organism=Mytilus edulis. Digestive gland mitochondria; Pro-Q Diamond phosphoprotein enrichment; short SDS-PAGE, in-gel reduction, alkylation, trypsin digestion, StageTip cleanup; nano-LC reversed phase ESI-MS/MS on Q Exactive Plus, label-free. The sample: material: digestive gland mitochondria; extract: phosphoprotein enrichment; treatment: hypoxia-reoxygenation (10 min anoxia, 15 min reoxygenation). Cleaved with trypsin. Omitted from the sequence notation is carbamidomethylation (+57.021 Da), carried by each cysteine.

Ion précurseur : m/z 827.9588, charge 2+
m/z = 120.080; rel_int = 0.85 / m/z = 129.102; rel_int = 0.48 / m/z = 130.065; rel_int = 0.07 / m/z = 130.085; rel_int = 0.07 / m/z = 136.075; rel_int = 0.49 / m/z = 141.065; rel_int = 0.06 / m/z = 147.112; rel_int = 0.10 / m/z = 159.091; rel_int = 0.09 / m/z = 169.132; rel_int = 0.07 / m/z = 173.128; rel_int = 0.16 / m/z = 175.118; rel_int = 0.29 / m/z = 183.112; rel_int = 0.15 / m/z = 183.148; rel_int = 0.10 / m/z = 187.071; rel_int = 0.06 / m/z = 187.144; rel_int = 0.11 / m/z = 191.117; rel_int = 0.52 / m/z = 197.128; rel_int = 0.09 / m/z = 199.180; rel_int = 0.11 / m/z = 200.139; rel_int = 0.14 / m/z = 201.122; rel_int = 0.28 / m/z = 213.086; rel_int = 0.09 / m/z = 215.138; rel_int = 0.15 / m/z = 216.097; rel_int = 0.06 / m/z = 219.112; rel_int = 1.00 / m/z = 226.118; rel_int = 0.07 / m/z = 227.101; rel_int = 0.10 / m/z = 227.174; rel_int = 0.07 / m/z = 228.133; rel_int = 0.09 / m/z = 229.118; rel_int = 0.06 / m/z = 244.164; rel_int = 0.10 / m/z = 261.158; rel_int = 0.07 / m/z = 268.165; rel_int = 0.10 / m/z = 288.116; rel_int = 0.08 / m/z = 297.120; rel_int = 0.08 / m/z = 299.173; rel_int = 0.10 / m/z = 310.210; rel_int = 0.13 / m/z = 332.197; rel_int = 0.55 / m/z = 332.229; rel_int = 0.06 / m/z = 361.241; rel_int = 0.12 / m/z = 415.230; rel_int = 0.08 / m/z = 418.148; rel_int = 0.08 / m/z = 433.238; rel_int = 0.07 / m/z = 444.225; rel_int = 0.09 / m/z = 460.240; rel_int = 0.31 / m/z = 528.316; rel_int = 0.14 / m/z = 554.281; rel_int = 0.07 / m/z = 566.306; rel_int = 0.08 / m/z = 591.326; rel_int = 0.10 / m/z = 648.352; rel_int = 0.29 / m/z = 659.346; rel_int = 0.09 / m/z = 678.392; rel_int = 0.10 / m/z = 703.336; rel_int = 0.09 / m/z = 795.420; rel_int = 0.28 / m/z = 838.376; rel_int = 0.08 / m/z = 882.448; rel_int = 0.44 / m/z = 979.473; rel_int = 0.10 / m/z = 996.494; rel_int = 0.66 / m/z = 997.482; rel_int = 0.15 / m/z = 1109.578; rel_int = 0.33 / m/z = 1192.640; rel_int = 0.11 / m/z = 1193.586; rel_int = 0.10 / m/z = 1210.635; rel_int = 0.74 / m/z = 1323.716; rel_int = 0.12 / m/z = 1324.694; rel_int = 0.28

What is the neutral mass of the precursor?
(m/z − 1.00728) × 2 = 1653.903 Da.

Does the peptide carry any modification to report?
The answer is no.

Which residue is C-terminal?
Lysine [K].

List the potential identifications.
AFIITINSFGTELTK
Estimated confidence: 99%
Lower-ranked matches: none in contention

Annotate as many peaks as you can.
147.112	y1
361.241	y3
591.326	y5
648.352	y6
795.420	y7
882.448	y8
996.494	y9
1109.578	y10
1210.635	y11
1323.716	y12
219.112	b2
332.197	b3
129.102	y1-H2O
130.085	y1-NH3
979.473	y9-NH3
1193.586	y11-NH3
528.316	b5-H2O
191.117	a2
187.144	IT-CO internal
197.128	IT-H2O internal
199.180	II-CO internal
200.139	IN-CO internal
215.138	IT internal
227.174	II internal
228.133	IN internal
261.158	FI internal
288.116	GTE internal
120.080	imm. F

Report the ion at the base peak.
The ion observed at m/z 219.112 is b2. It represents the first 2 residues (AF), charge 1+.

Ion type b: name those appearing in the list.
b2 and b3.

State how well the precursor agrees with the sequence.
Error +3.2 ppm vs. calculated m/z 827.9562.

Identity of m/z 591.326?
Peak at m/z 591.326, assigned y5: the last 5 residues (TELTK), charge 1+.